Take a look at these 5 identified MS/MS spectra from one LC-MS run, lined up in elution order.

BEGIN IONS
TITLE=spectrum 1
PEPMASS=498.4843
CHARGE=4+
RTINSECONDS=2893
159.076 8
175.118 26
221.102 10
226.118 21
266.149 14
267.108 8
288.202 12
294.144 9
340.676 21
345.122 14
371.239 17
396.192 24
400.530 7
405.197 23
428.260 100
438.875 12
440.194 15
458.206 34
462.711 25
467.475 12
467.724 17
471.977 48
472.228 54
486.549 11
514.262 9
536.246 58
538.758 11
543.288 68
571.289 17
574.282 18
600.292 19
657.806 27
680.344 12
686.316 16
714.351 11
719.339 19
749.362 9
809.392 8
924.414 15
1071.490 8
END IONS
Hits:
  (+42.01)-M(+15.99)C(+57.02)TLIDKFDEHDGPVR (probable)
Molecular formula: C84H131N23O29S2
Precursor neutral mass: 1989.908 Da
Annotation: 175.118 = y1 | 267.108 = int EH | 340.676 = y6 2+ | 371.239 = y3 | 396.192 = y7-H2O 2+ | 400.530 = y10 3+ | 405.197 = y7 2+ | 428.260 = y4 | 438.875 = y11 3+ | 462.711 = y8 2+ | 514.262 = y13 3+ | 536.246 = y9 2+ | 543.288 = y5 | 600.292 = y10 2+ | 657.806 = y11 2+ | 680.344 = y6 | 714.351 = y12 2+ | 809.392 = y7 | 924.414 = y8 | 1071.490 = y9

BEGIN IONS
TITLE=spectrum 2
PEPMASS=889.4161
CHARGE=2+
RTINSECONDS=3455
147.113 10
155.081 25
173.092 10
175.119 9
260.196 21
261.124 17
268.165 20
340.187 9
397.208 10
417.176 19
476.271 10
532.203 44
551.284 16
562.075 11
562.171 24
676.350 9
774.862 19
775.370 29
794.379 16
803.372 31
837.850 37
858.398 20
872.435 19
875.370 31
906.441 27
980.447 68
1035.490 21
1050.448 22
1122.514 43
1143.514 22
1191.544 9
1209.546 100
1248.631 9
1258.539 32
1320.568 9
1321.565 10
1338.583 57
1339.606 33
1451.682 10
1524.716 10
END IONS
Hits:
  TAGPLESSETEEASQ(+0.98)LK (probable)
Molecular formula: C73H120N18O33
Precursor neutral mass: 1776.818 Da
Annotation: 147.113 = y1 | 155.081 = b2-H2O | 173.092 = b2 | 260.196 = y2 | 268.165 = int GPL | 340.187 = int PLE | 397.208 = int GPLE | 476.271 = y4 | 551.284 = b6-H2O | 676.350 = y6 | 774.862 = y14 2+ | 775.370 = y14 2+ iso1 | 794.379 = y15-H2O 2+ | 803.372 = y15 2+ | 906.441 = y8 | 1035.490 = y9 | 1122.514 = y10 | 1191.544 = y11-H2O | 1209.546 = y11 | 1320.568 = y12-H2O | 1321.565 = y12-NH3 | 1338.583 = y12 | 1451.682 = y13

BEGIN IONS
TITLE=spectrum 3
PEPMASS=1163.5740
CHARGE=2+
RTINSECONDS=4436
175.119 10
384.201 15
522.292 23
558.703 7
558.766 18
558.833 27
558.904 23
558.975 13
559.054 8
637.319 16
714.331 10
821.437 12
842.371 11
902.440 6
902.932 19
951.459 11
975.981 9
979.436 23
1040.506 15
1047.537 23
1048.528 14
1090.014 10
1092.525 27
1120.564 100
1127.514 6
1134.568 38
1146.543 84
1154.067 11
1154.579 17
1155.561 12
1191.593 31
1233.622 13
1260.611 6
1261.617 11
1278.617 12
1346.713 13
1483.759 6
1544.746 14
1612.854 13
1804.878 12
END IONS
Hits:
  FVHSENQHLVSPEALDFLDK at M+1 (probable)
Molecular formula: C105H157N27O33
Precursor neutral mass: 2325.133 Da (M+1 peak)
Annotation: 384.201 = b3 | 522.292 = y4 | 637.319 = y5 | 714.331 = b6 | 821.437 = y7 | 842.371 = b7 | 902.440 = b16 2+ | 975.981 = b17 2+ | 979.436 = b8 | 1047.537 = y9 | 1090.014 = b19 2+ | 1092.525 = b9 | 1134.568 = y10 | 1154.067 = precursor-H2O 2+ | 1154.579 = precursor-NH3 2+ | 1191.593 = b10 | 1233.622 = y11 | 1260.611 = b11-H2O | 1261.617 = b11-NH3 | 1278.617 = b11 | 1346.713 = y12 | 1483.759 = y13

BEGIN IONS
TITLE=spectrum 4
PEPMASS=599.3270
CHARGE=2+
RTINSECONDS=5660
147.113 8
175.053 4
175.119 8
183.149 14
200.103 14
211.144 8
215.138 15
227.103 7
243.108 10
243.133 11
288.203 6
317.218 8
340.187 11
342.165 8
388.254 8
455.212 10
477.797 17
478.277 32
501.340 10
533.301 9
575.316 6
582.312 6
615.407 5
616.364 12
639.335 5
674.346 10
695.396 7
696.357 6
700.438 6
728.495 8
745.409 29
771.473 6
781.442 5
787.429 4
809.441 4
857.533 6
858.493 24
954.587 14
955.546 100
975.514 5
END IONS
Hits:
  (+43.01)-AQPLEDLAGLK (confident)
Molecular formula: C52H88N14O18
Precursor neutral mass: 1196.639 Da
Annotation: 147.113 = y1 | 183.149 = int PL-CO | 211.144 = int PL | 215.138 = int LE-CO | 243.108 = b2 | 243.133 = int LE | 317.218 = y3 | 340.187 = int PLE | 388.254 = y4 | 455.212 = int PLED | 478.277 = y9 2+ | 501.340 = y5 | 533.301 = y10-H2O 2+ | 616.364 = y6 | 639.335 = int PLEDLA | 745.409 = y7 | 858.493 = y8 | 955.546 = y9

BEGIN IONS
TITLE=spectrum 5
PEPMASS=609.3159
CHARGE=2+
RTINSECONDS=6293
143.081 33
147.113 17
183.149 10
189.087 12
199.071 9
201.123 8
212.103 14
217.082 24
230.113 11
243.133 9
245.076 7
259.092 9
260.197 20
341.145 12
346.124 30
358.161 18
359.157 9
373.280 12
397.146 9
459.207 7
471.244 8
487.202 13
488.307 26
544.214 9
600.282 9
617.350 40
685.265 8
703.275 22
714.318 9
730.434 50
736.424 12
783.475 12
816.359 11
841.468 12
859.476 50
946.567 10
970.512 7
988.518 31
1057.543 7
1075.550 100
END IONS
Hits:
  (+43.01)-VSEEIEDIIK (confident)
Molecular formula: C52H88N12O21
Precursor neutral mass: 1216.617 Da
Annotation: 143.081 = b1 | 147.113 = y1 | 189.087 = int SE-CO | 199.071 = int SE-H2O | 212.103 = b2-H2O | 217.082 = int SE | 230.113 = b2 | 243.133 = int EI | 245.076 = int ED | 259.092 = int EE | 260.197 = y2 | 341.145 = b3-H2O | 346.124 = int SEE | 358.161 = int IED | 359.157 = b3 | 373.280 = y3 | 459.207 = int SEEI | 471.244 = int IEDI | 487.202 = int EIED | 488.307 = y4 | 617.350 = y5 | 730.434 = y6 | 841.468 = y7-H2O | 859.476 = y7 | 970.512 = y8-H2O | 988.518 = y8 | 1057.543 = y9-H2O | 1075.550 = y9

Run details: Derived from Homo sapiens. Sample details: strain: NB4; material: cells; medium: RPMI-1640; method: label-free nanoLC-MS/MS, Q Exactive, Top10 HCD. Protease for the digest: trypsin. Fragmented by HCD.